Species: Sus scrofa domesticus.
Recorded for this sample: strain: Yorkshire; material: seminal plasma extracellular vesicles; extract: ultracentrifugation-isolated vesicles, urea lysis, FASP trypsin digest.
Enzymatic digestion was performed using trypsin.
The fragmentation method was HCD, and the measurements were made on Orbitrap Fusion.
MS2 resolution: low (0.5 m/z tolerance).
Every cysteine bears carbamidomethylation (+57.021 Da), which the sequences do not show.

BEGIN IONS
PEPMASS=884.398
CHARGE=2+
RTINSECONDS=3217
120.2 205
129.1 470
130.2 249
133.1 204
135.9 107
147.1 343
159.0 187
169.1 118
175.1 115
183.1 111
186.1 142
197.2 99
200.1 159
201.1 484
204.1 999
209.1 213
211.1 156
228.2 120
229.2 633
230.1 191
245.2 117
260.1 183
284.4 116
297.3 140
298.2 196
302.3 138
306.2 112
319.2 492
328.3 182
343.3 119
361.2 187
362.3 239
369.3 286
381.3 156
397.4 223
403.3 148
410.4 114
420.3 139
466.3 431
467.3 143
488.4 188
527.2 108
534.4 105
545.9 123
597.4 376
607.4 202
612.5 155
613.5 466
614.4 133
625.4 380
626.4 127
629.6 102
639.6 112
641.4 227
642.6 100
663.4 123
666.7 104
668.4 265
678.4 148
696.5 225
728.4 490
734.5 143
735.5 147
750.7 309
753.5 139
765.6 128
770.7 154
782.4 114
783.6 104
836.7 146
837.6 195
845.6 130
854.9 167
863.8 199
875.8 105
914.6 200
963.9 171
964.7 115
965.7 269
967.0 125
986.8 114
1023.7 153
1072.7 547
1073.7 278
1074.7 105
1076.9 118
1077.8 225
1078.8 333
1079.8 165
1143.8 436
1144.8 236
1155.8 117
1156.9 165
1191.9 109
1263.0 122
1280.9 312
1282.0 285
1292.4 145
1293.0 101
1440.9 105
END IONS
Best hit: EVVCHASAWDFFN(+0.98)GK - 99%
Mods: deamidation on N13
Share of listed intensity explained: 50%
Cleavages seen: 12 of 14
Residues the ladder does not order: E1-V2, S7-A8
Assigned peaks:
m/z 120.2: Imm-F
m/z 129.1: y1-H2O
m/z 147.1: y1
m/z 159.0: Imm-W
m/z 201.1: a2
m/z 204.1: y2
m/z 211.1: b2-H2O
m/z 229.2: b2
m/z 319.2: y3
m/z 328.3: b3
m/z 466.3: y4
m/z 467.3: y4 isotope
m/z 488.4: b4
m/z 597.4: a5
m/z 607.4: b5-H2O
m/z 613.5: y5
m/z 614.4: y5 isotope
m/z 625.4: b5
m/z 626.4: b5 isotope
m/z 668.4: a6
m/z 678.4: b6-H2O
m/z 696.5: b6
m/z 728.4: y6
m/z 770.7: y13²⁺
m/z 875.8: prec-H2O²⁺
m/z 914.6: y7
m/z 1072.7: y9
m/z 1073.7: y9 isotope
m/z 1143.8: y10
m/z 1144.8: y10 isotope
m/z 1280.9: y11
m/z 1282.0: y11 isotope
m/z 1440.9: y12